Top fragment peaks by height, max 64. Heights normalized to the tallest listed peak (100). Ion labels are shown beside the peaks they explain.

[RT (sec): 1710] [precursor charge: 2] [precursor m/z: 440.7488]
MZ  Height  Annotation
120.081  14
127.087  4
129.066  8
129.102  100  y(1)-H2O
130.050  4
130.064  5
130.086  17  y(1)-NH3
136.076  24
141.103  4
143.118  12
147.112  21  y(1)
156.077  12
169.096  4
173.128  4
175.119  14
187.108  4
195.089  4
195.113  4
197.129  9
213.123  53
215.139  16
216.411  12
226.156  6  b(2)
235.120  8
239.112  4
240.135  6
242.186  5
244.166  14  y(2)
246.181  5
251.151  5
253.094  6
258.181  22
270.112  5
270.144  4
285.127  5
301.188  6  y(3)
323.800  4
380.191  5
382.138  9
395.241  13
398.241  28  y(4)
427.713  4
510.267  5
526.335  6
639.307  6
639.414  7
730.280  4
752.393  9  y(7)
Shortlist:
1) KPEQPGPK - 95%
Modifications: none | Elemental formula: C39H65N11O12 | Matched intensity: 37% | Bonds covered: 6 of 7 | Residues the ladder does not order: E3-Q4

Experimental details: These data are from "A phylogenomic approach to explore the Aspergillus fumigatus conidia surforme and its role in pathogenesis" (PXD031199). Sample conditions: material: conidial surface peptides (trypsin shaving); medium: potato dextrose agar. Digestion enzyme: trypsin. MS used: Q Exactive HF.